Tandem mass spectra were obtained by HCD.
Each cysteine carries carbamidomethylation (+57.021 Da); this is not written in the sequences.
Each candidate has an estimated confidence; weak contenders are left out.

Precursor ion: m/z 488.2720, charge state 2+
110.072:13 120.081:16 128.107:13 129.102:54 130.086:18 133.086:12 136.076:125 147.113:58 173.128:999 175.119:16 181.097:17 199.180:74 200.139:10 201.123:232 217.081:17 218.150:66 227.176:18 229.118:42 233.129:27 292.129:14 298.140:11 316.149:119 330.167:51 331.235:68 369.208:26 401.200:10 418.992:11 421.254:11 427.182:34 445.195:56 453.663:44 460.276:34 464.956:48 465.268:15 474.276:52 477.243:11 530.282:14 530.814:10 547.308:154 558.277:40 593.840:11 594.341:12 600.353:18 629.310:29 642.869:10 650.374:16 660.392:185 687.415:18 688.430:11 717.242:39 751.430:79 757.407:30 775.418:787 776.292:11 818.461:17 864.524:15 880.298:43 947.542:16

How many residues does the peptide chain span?
9 residues.

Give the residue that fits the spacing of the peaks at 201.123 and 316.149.
The distance between the peaks is 115.026, which fits the residue mass of aspartate (D), 115.027.

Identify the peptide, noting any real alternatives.
- SLDLSELAK (0.99)

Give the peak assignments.
147.113 y1 | 218.150 y2 | 331.235 y3 | 460.276 y4 | 547.308 y5 | 660.392 y6 | 775.418 y7 | 201.123 b2 | 316.149 b3 | 129.102 y1-H2O | 130.086 y1-NH3 | 200.139 y2-H2O | 530.282 y5-NH3 | 757.407 y7-H2O | 298.140 b3-H2O | 173.128 a2 | 217.081 int. SE | 229.118 int. LD | 330.167 int. LSE | 401.200 int. SELA | 445.195 int. DLSE

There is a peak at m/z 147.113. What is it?
The ion y1 accounts for m/z 147.113: the last residue (K), charge 1+.

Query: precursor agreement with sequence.
A theoretical m/z of 488.2715 puts the error at +1.0 ppm.

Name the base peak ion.
Identity of m/z 173.128: a2 - the first 2 residues (SL), charge 1+, minus CO.

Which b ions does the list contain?
b2 and b3.